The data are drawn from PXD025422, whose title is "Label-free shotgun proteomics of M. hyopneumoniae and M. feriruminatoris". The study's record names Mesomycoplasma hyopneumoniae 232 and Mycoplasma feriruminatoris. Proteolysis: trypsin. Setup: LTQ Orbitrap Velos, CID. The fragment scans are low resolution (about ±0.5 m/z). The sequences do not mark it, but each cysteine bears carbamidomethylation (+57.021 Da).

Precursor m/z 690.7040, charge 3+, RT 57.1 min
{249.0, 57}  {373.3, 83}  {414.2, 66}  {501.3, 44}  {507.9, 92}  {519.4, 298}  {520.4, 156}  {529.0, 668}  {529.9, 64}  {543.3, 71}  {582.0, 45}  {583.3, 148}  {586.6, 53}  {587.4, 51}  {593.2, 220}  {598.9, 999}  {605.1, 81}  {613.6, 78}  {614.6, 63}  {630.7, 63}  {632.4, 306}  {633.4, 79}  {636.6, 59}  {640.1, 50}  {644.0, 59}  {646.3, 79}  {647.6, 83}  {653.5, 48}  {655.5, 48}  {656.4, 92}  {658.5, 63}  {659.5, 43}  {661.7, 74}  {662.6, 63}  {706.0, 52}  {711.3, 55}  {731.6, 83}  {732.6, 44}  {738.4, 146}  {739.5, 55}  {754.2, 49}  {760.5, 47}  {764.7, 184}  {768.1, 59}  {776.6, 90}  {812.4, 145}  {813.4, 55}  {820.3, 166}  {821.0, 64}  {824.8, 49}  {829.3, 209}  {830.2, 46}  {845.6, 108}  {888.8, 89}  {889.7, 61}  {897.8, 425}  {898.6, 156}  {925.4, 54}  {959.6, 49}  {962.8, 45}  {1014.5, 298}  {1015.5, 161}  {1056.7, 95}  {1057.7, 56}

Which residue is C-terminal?
The residue is lysine (K).

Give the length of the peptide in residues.
It has 17 residues.

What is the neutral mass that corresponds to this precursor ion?
Take the m/z, subtract 1.00728, multiply what remains by 3, and you get 2069.090 Da.

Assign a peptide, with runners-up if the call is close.
YIHELKDDPNNVLPFKK 0.99

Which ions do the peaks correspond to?
598.9 y15+++, 529.0 y9++, 897.8 y15++, 632.4 y5, 1014.5 b8, 519.4 y4, 829.3 y14++, 764.7 y13++, 1015.5 b8 iso1, 845.6 y7, 1056.7 y9, 656.4 b5, 507.9 b8++, 776.6 b13++, 731.6 y6, 633.4 y5 iso1, 613.6 b10++, 543.3 b4, 414.2 b3, 644.0 y11++, 1057.7 y9 iso1, 586.6 y10++, 959.6 y8, 962.8 b16++, 732.6 y6 iso1

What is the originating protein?
P146 adhesin like-protein, p97 paralog (p146, Q5ZZM3, Mesomycoplasma hyopneumoniae), residues 241 to 257.

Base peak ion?
The ion y15+++ accounts for m/z 598.9: the last 15 residues (HELKDDPNNVLPFKK), charge 3+.

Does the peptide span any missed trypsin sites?
Yes, 2; the enzyme did not cut after K6 and K16.